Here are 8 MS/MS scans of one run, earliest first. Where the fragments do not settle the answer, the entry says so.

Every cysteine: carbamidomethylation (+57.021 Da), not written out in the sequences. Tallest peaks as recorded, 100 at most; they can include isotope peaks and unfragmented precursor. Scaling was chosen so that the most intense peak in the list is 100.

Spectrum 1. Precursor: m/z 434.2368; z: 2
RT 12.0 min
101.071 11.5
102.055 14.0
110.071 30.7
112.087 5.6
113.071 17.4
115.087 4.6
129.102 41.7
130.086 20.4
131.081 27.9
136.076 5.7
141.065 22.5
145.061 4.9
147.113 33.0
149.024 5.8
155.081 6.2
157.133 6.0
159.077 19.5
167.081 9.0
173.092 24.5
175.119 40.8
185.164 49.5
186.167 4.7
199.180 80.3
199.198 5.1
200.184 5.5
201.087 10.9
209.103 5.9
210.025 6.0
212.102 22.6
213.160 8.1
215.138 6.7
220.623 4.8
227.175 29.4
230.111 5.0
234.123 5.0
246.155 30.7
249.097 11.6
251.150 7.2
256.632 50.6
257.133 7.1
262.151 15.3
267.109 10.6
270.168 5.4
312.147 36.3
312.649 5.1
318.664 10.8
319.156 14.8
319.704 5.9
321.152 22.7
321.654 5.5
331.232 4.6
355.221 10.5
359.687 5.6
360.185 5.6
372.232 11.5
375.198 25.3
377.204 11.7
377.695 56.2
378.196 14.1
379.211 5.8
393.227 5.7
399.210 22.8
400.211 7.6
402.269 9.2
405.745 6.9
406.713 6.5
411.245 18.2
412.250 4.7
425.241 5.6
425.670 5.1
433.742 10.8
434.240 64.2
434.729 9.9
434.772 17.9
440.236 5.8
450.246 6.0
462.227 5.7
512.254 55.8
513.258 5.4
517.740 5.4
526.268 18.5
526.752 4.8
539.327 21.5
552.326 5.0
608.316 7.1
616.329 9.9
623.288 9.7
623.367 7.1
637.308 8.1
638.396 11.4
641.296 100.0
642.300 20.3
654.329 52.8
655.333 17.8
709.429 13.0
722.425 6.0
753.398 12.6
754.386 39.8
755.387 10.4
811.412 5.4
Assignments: 175.12 -> y1 +R, 246.16 -> y2 +A, 375.20 -> y3 +E, 512.25 -> y4 +H, 256.63 -> y4 2+, 641.30 -> y5 +E, 321.15 -> y5 2+, 754.39 -> y6 +L, 377.70 -> y6 2+, 227.18 -> b2 +LL, 623.29 -> y5-H2O, 312.15 -> y5-H2O 2+, 199.18 -> a2, 434.24 -> p 2+, 173.09 -> int EA-CO, 201.09 -> int EA, 249.10 -> int EH-H2O, 267.11 -> int EH, 102.06 -> Imm-E, 110.07 -> Imm-H, 112.09 -> Imm-R-NH3, 200.18 -> a2 13C, 257.13 -> y4 2+ 13C, 312.65 -> y5-H2O 2+ 13C, 321.65 -> y5 2+ 13C, 378.20 -> y6 2+ 13C, 513.26 -> y4 13C, 642.30 -> y5 13C, 755.39 -> y6 13C
Peptide: LLEHEAR
How sure: 0.95

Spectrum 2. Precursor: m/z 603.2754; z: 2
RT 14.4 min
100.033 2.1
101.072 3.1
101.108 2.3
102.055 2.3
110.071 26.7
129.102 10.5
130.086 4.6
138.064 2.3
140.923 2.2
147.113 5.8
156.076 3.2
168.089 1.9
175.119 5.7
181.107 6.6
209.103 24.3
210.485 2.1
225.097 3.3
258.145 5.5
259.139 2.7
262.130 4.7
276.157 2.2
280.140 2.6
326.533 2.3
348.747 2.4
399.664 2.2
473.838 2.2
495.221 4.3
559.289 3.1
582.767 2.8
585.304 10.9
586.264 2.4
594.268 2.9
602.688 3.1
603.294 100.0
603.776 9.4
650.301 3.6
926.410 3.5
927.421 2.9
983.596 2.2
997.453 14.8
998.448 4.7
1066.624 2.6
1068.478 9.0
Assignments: 147.11 -> y1 +K, 997.45 -> y8, 1068.48 -> y9 +A, 209.10 -> b2 +HA, 129.10 -> y1-H2O, 130.09 -> y1-NH3, 181.11 -> a2, 594.27 -> p-H2O 2+, 101.11 -> Imm-K, 102.06 -> Imm-E, 110.07 -> Imm-H, 998.45 -> y8 13C
Peptide: HARTDEAM[Oxidation]MK
How sure: 0.25
Alternatives: HARTDEAMM[Oxidation]K (prob. 0.15)

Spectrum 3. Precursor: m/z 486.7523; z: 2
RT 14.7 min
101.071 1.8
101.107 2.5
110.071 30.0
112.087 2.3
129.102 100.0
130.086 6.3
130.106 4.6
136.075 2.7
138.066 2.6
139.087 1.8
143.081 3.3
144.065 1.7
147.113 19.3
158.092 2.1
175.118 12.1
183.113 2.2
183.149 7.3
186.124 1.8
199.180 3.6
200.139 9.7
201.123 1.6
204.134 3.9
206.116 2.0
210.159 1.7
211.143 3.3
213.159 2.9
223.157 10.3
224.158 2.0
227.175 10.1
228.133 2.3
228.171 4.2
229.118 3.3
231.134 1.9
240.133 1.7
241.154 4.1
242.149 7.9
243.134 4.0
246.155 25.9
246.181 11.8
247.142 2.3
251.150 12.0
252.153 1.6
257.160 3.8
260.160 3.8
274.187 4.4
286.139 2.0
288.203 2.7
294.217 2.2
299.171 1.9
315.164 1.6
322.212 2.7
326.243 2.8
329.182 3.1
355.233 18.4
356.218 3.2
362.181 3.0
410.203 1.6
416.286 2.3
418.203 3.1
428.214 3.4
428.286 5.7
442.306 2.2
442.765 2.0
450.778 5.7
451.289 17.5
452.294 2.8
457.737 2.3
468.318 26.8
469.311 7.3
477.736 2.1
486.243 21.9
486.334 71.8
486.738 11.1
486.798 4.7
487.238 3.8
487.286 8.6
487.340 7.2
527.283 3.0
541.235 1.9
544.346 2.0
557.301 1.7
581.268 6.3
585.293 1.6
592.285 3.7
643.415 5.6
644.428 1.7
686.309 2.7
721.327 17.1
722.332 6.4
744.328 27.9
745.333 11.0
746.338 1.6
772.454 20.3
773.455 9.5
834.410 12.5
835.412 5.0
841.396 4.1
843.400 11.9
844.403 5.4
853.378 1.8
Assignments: none made
Peptide: unassigned
Some peaks fit a peptide that may have been co-isolated: AKEVQAVVK, 2+, precursor 486.30. Ions: 147.11 -> y1, 200.14 -> b2, 246.18 -> y2, 329.18 -> b3, 416.29 -> y4, 544.35 -> y5, 643.42 -> y6, 772.45 -> y7

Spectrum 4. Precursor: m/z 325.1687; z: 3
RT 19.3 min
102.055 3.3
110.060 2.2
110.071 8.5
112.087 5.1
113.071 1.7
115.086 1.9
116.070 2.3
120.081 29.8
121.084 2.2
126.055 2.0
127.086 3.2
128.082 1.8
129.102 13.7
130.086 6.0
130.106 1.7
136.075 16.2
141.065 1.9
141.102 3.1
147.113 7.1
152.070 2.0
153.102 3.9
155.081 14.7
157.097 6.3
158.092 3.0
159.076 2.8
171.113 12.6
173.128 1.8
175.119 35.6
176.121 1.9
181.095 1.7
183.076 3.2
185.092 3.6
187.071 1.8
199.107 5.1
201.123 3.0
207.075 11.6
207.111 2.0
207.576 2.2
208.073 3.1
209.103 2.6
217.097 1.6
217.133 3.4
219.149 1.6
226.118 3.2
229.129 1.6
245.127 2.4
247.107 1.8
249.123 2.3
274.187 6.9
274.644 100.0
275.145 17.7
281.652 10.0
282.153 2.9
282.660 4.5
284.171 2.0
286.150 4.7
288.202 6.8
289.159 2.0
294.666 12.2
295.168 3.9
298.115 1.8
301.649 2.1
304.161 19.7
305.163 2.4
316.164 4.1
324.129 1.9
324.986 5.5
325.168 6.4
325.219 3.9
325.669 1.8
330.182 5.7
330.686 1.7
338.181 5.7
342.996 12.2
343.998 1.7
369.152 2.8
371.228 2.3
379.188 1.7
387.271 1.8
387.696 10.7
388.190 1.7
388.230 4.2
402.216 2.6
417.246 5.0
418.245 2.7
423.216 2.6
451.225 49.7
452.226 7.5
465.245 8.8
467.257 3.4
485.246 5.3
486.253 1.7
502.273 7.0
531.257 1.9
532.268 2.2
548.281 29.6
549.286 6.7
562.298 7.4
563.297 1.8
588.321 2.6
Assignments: 175.12 -> y1 +R, 288.20 -> y2 +I, 417.25 -> y3 +E, 532.27 -> y4 +D, 158.09 -> y1-NH3, 325.17 -> p 3+, 102.06 -> Imm-E, 112.09 -> Imm-R-NH3, 176.12 -> y1 13C, 418.25 -> y3 13C
Peptide: VVNEDEIR
How sure: 0.65

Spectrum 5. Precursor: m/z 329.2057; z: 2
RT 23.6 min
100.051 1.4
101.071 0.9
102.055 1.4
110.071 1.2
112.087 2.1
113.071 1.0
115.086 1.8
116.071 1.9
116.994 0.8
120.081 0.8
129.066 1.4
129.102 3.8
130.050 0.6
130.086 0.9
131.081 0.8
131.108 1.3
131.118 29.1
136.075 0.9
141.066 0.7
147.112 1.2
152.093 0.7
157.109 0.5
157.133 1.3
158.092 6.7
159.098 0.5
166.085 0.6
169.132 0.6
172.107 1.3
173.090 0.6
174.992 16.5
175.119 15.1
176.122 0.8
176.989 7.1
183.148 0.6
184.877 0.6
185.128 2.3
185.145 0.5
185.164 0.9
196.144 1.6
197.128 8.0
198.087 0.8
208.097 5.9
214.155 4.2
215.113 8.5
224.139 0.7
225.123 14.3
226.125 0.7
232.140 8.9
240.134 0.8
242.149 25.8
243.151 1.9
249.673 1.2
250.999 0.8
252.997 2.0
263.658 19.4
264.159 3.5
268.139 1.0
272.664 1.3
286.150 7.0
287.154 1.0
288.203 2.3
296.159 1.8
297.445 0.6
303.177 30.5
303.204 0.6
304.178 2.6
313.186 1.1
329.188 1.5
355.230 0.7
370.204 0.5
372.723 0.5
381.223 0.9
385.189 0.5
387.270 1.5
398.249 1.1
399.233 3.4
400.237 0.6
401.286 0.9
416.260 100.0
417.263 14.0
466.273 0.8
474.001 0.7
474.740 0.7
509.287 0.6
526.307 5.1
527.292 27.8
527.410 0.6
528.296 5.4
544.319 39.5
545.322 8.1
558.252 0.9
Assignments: 175.12 -> y1 +R, 232.14 -> y2 +G, 303.18 -> y3 +A, 416.26 -> y4 +I, 544.32 -> y6 +AG, 272.66 -> y6 2+, 185.13 -> b2 +LA, 242.15 -> b3 +G, 355.23 -> b4 +I, 157.11 -> y1-H2O, 158.09 -> y1-NH3, 215.11 -> y2-NH3, 286.15 -> y3-NH3, 398.25 -> y4-H2O, 399.23 -> y4-NH3, 527.29 -> y6-NH3, 224.14 -> b3-H2O, 157.13 -> a2, 214.16 -> a3, 101.07 -> int AG-CO, 129.07 -> int AG, 313.19 -> int AGIA, 112.09 -> Imm-R-NH3, 176.12 -> y1 13C, 243.15 -> b3 13C, 287.15 -> y3-NH3 13C, 304.18 -> y3 13C, 400.24 -> y4-NH3 13C, 417.26 -> y4 13C, 528.30 -> y6-NH3 13C, 545.32 -> y6 13C
Peptide: LAGIAGR
How sure: 0.90

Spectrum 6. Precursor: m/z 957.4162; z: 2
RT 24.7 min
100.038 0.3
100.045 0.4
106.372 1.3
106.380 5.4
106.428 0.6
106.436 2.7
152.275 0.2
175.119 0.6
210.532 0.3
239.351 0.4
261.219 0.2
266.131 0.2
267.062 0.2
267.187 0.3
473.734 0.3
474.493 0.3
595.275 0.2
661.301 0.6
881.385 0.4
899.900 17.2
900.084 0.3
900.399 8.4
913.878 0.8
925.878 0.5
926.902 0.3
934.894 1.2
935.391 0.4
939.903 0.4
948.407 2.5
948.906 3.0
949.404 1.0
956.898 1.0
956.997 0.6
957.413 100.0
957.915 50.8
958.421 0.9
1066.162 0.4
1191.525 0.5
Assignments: none made
Peptide: unassigned

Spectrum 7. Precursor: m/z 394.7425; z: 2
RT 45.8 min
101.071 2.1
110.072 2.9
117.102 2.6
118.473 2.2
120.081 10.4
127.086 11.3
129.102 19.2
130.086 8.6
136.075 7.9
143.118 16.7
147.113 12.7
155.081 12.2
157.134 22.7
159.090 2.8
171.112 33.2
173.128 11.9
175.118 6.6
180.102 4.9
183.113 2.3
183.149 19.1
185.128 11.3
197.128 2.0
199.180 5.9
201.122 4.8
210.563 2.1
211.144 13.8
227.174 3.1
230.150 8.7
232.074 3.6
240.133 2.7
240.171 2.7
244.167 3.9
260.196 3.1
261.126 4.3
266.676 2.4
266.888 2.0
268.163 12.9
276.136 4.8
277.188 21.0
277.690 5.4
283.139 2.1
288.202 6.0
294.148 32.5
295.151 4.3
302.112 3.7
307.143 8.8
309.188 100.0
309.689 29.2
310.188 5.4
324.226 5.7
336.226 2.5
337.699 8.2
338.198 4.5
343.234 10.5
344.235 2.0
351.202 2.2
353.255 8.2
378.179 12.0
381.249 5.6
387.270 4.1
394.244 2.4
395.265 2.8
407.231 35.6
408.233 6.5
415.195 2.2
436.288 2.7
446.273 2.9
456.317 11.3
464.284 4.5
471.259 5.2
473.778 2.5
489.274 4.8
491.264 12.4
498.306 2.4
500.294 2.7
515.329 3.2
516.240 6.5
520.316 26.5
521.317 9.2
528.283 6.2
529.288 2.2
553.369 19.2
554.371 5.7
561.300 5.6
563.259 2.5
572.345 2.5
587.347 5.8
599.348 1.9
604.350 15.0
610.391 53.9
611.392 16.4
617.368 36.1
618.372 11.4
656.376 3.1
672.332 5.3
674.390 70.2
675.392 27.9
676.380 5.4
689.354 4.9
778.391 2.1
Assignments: none made
Peptide: no reliable match
Some peaks fit a peptide that may have been co-isolated: IGPLLM[Oxidation]K, 2+, precursor 394.24. Ions: 147.11 -> y1, 171.11 -> b2, 268.16 -> b3, 294.15 -> y2, 381.25 -> b4, 407.23 -> y3, 520.32 -> y4, 617.37 -> y5, 674.39 -> y6

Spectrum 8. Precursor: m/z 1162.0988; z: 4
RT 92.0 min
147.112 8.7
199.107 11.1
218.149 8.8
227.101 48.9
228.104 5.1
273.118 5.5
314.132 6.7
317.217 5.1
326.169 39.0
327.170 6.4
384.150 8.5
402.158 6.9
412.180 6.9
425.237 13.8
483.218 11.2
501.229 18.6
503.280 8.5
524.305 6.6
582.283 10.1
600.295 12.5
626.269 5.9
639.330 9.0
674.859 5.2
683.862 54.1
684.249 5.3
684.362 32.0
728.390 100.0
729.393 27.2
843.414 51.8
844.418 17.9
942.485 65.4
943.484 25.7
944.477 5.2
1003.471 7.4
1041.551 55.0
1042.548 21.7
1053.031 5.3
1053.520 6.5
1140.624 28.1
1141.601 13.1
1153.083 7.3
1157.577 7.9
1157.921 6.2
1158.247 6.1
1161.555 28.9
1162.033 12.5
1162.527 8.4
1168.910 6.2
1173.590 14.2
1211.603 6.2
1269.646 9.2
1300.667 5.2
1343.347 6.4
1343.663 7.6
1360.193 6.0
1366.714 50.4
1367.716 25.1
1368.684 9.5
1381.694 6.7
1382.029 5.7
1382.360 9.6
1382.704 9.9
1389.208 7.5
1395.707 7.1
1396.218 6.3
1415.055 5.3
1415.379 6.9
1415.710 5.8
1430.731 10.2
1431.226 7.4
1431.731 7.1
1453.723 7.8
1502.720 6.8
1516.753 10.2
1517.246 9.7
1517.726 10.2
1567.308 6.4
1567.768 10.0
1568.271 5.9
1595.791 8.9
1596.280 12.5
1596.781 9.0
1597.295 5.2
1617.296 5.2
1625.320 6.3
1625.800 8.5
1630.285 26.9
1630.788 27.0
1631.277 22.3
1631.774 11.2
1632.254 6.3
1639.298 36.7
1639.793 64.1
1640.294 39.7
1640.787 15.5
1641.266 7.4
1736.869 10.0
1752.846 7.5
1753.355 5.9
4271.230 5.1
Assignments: none made
Peptide: unidentified

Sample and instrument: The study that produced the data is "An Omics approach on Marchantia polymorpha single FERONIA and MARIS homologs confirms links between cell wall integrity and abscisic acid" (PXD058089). The sample is from Marchantia polymorpha. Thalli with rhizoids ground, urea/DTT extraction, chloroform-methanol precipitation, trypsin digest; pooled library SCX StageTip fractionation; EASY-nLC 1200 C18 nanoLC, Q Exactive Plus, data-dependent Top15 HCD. Sample conditions: run type: fraction series; material: thallus with rhizoids; pooled conditions: Tak-1, Tak-2, Mpfer-1, Mpmri-1; extract: strong cation exchange fractionation; fraction: SCX fraction 8. The proteins had been digested by trypsin. The fragmentation method was HCD, and the measurements were made on Q Exactive Plus.